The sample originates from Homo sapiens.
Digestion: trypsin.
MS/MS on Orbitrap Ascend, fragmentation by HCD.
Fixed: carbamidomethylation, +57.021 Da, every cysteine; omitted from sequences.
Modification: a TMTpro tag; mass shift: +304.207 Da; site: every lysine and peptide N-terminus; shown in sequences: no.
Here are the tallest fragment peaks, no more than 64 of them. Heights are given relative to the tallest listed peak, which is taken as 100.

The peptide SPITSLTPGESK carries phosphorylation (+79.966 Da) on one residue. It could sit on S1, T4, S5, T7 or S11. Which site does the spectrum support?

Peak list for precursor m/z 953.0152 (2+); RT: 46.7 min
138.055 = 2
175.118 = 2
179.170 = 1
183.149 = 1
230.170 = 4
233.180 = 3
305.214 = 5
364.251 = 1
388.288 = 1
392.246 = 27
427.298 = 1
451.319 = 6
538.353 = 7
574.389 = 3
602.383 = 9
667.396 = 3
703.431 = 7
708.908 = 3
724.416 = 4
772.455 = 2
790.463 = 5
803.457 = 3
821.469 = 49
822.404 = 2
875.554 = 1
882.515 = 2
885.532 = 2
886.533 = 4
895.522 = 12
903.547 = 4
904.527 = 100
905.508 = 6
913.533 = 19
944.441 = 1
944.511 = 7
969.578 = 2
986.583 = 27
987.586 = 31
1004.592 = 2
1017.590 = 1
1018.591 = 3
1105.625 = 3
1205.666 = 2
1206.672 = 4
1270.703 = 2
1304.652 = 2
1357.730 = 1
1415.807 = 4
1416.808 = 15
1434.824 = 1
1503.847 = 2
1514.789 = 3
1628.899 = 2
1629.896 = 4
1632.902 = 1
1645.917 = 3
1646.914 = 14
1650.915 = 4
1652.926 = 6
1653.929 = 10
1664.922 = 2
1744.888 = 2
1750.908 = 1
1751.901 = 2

The site that agrees with b5 at 790.463 and b6 at 903.547 is T7 and not S5. Judged by b4 at 703.431, b5 at 790.463 and b6 at 903.547, the fit is to T7 and not to T4. y2 at 538.353, y4 at 724.416 and y5 at 821.469 can be matched with the modification on T7, but not with it on S11. The site turns out to be T7: SPITSLT[Phospho]PGESK.

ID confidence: near certain, 99%
Annotated peaks: 305.214 cleaved tag, 364.251 a1, 392.246 b1, 451.319 y1, 538.353 y2, 574.389 a3, 602.383 b3, 667.396 y3, 703.431 b4, 724.416 y4, 772.455 b5-H2O, 790.463 b5, 803.457 y5-H2O, 821.469 y5, 875.554 a6, 885.532 b6-H2O, 903.547 b6, 986.583 b7-H3PO4, 987.586 b7-H3PO4 M+1, 1017.590 y7-H3PO4, 1205.666 y9-H3PO4, 1415.807 y11-H3PO4